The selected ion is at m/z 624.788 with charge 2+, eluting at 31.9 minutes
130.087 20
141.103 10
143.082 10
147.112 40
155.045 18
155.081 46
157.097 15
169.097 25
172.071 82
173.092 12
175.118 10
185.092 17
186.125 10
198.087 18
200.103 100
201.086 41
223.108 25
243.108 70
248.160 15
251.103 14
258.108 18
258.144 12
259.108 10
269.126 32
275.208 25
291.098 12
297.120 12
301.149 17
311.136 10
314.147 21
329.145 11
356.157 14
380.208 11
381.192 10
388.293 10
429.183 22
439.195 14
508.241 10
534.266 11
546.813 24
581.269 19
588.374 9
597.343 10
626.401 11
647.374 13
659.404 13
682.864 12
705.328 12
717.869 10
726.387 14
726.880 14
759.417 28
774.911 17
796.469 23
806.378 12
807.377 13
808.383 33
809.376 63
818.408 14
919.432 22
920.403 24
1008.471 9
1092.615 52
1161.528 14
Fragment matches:
b2+	172.071
b3+	243.108
y1+	147.112
internal PAME	429.183
b4+	314.147
y1-NH3+	130.087
b2-NH3+	155.045
y2+	248.160
y7+	807.377
b4-NH3+	297.120
y4+	508.241
Putative IDs:
1. GNAAQPAMEMTK | firm
Modified residues: none; Formula: C50H85N15O18S2; Share of listed intensity explained: 24%; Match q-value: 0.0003; From protein: 5-methyltetrahydropteroyltriglutamate--homocysteine methyltransferase (metE, Q1LEK0); Position in protein: 101-112; Taxon: Cupriavidus metallidurans; Observed mass: 1247.561 Da; Order taken from the database: G1-N2, P6-M8, E9-M10

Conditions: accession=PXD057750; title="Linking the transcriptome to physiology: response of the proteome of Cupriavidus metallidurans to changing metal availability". The sample analysed here came from Cupriavidus metallidurans CH34. The sample was digested using trypsin. How were the spectra acquired? On Orbitrap Exploris 480, using HCD.